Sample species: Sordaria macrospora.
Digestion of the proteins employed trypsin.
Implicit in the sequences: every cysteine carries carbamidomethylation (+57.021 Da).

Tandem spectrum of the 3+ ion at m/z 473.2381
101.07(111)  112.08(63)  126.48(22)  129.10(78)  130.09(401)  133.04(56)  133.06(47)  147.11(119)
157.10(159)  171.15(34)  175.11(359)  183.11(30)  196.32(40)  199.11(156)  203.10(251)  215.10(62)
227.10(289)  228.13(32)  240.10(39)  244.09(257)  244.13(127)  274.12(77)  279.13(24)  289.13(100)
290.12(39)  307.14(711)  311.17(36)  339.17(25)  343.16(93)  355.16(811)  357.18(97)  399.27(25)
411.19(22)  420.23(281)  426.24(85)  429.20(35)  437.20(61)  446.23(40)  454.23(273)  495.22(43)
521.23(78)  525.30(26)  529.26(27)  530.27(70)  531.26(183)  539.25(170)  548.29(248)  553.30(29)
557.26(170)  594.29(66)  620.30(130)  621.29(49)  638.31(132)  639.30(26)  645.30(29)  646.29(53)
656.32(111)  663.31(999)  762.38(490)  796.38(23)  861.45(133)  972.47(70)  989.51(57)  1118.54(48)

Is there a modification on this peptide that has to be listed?
No, there is none to report.

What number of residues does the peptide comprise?
Number of residues: 12.

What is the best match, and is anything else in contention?
TTPEQVVDQICK
Match confidence: 0.99

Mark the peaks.
101.07	Imm-Q
129.10	y1-H2O
130.09	y1-NH3
133.04	Imm-C(cam)
147.11	y1
175.11	a2
199.11	TP internal
203.10	b2
215.10	VD internal
227.10	PE internal
228.13	QV internal
244.09	DQ internal
274.12	IC internal
289.13	y2-H2O
290.12	y2-NH3
307.14	y2
339.17	EQV-H2O internal
343.16	VDQ internal
355.16	PEQ internal
357.18	EQV internal
411.19	b4-H2O
420.23	y3
429.20	b4
454.23	PEQV internal
529.26	a5
530.27	y4-H2O
531.26	y4-NH3
539.25	b5-H2O
548.29	y4
553.30	PEQVV internal
557.26	b5
638.31	b6-H2O
639.30	b6-NH3
645.30	y5-H2O
646.29	y5-NH3
656.32	b6
663.31	y5
762.38	y6
861.45	y7
989.51	y8
1118.54	y9

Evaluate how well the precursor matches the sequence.
The calculated value is m/z 473.2379, and the resulting error is +0.4 ppm.

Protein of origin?
Small ribosomal subunit protein uS15 N-terminal domain-containing protein (SMACR_00420, A0A8S8ZUF8), residues 28 to 39.

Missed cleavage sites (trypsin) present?
It has none.

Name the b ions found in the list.
b2, b4, b5 and b6.